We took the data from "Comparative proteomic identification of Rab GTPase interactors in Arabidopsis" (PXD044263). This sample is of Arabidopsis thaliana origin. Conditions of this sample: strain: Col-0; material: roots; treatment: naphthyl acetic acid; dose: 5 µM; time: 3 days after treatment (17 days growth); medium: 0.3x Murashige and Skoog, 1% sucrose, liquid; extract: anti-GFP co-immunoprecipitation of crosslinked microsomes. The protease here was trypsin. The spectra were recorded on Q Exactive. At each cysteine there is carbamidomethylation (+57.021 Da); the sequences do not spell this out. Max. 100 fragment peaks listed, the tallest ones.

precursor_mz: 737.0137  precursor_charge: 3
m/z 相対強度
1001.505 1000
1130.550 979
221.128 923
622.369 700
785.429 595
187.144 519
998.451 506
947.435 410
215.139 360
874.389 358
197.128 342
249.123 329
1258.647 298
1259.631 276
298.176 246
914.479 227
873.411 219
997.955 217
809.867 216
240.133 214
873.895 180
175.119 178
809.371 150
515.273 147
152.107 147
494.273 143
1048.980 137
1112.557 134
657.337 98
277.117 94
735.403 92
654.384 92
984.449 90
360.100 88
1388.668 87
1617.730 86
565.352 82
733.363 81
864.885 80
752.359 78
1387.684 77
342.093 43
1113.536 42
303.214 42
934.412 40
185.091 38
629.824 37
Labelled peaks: 303.214 y2, 565.352 y4, 622.369 y5, 785.429 y6, 914.479 y7, 1001.505 y8, 1130.550 y9, 1258.647 y10, 629.824 y10²⁺, 1387.684 y11, 1617.730 y13, 809.371 y13²⁺, 873.895 y14²⁺, 947.435 y15²⁺, 997.955 y16²⁺, 215.139 b2, 1113.536 y9-NH3, 864.885 y14-H2O²⁺, 197.128 b2-H2O, 298.176 b3-H2O, 187.144 a2, 221.128 internal TF-CO, 249.123 internal TF, 277.117 internal FE, 809.867 y13²⁺ isotope, 874.389 y14²⁺ isotope, 998.451 y16²⁺ isotope
Likeliest peptide: LTTFEDDEKESEYGYVRK, high
Modifications: none | Theoretical neutral mass: 2208.0223 Da | Matched intensity: 79% | Cleavages seen: 13 of 17 | Organism: Arabidopsis thaliana | Neutral mass: 2208.019 Da